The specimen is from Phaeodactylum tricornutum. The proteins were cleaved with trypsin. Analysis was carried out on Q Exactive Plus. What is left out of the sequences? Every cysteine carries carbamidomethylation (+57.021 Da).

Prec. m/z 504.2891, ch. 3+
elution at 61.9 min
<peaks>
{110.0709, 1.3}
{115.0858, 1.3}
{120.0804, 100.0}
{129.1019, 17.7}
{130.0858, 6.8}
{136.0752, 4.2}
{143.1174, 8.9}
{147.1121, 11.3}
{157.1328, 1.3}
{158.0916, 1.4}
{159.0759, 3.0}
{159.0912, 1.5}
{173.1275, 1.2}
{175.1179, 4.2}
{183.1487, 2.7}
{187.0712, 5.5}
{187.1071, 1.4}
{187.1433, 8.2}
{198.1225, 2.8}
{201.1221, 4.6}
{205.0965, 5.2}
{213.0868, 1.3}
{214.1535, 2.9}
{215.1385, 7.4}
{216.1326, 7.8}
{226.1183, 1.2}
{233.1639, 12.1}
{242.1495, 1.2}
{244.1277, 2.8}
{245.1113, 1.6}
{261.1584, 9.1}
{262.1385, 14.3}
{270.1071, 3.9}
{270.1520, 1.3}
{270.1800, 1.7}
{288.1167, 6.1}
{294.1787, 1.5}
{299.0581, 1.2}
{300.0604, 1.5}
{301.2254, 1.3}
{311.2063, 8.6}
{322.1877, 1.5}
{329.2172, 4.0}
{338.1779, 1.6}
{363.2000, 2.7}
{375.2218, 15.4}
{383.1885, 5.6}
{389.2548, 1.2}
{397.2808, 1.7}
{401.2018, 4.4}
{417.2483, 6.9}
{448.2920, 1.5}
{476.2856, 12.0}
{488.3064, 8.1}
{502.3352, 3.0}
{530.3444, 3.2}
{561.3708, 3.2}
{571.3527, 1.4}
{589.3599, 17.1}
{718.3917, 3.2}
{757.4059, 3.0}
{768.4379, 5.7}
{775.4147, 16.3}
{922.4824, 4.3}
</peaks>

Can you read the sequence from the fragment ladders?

Precursor: m/z 504.2891; charge: 3+; neutral mass: 1509.845 Da.

From the C-terminus, the y series, with water plus one proton (19.018) as its origin:
y1 147.1121: +128.0943 = K
y2 262.1385: +115.0264 = D
y3 375.2218: +113.0833 = L/I
y4 488.3064: +113.0846 = L/I
y6 718.3917: +230.0853 = perhaps E + T (order unknown)
y7 775.4147: +57.0230 = G
y8 922.4824: +147.0677 = F
Delta mass, final y ion to intact peptide (MH+): 588.37 = a gap of unknown composition

b ions in order from the N-terminus, measured from a proton (1.007):
b2 216.1326: +215.1253 = perhaps K + S (order unknown)
b3 329.2172: +113.0846 = L/I
b4 476.2856: +147.0684 = F
b5 589.3599: +113.0743 = L/I

Partial sequence: [215.1253 Da]LFLFG[230.0853 Da]LLDK. Any L could be I.

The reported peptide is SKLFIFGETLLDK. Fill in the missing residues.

The gap of 215.1253 is SK, calculated 215.127.
The gap of 230.0853 is ET, calculated 230.090.
Total: 1509.844 Da calculated, 1509.845 Da from the precursor.

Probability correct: 99%
Ion assignments: 120.0804 immonium F, 129.1019 y1-H2O, 589.3599 b5, 775.4147 y7, 375.2218 y3, 262.1385 y2, 233.1639 int LF-CO, 476.2856 b4, 147.1121 y1, 261.1584 int LF, 311.2063 b3-H2O, 187.1433 int TL-CO, 488.3064 y4, 216.1326 b2, 215.1385 int TL, 130.0858 y1-NH3, 288.1167 int GET, 187.0712 int GE, 205.0965 int FG, 401.2018 int GETL, 922.4824 y8, 329.2172 b3, 270.1071 int GET-H2O, 718.3917 y6, 561.3708 a5, 757.4059 y7-H2O, 159.0759 int GE-CO, 502.3352 int KLFI, 198.1225 b2-H2O, 244.1277 y2-H2O, 245.1113 y2-NH3, 448.2920 a4, 571.3527 b5-H2O, 301.2254 a3, 389.2548 int KLF